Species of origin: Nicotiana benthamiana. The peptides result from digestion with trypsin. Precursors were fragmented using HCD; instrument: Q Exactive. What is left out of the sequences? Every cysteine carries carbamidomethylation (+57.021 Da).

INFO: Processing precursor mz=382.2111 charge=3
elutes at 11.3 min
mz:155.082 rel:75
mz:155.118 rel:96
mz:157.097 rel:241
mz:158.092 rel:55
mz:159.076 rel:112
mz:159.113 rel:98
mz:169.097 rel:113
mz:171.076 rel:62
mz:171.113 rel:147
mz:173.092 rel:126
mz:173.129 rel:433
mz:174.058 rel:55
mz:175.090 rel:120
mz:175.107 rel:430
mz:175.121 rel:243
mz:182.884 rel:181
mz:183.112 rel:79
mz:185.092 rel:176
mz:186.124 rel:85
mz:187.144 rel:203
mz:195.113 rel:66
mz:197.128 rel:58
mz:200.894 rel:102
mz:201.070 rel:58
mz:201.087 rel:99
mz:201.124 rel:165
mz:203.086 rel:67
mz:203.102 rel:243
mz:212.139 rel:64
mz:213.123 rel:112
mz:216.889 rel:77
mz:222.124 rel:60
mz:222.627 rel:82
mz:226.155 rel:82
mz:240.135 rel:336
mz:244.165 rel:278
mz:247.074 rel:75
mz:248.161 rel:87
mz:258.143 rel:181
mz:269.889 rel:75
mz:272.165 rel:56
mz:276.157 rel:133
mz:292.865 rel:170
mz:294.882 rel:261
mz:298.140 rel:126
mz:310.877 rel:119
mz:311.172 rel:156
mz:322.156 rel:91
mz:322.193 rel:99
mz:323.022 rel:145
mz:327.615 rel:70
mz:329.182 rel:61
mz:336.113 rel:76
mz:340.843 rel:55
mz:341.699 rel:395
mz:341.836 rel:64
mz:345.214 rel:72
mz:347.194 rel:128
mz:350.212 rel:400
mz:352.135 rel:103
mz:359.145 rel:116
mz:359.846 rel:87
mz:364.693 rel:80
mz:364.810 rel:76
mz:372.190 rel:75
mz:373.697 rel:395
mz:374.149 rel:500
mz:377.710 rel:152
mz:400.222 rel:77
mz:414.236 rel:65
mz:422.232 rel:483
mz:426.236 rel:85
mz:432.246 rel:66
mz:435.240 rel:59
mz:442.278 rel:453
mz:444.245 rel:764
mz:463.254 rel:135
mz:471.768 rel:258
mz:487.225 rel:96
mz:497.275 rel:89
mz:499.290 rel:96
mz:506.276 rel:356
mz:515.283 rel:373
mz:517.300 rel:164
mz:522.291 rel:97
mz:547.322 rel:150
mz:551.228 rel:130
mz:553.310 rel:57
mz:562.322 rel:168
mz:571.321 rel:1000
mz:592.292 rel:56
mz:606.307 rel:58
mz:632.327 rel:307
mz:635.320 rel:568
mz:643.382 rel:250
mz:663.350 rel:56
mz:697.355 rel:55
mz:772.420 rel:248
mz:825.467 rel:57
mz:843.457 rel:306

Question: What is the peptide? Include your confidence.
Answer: TTVAEKAPAEK, probability 99%

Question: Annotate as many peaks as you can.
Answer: 175.107 is a2, 185.092 is b2-H2O, 203.102 is b2, 222.627 is y4(2+), 240.135 is internal APA, 258.143 is y5(2+), 276.157 is y2, 298.140 is internal PAE, 322.193 is y6(2+), 329.182 is y3-H2O, 347.194 is y3, 377.710 is y7-H2O(2+), 400.222 is internal AEKA, 422.232 is y8(2+), 426.236 is y4-H2O, 435.240 is b9(2+), 444.245 is y4, 463.254 is y9-NH3(2+), 471.768 is y9(2+), 497.275 is y5-H2O, 515.283 is y5, 522.291 is y10(2+), 643.382 is y6, 772.420 is y7, 843.457 is y8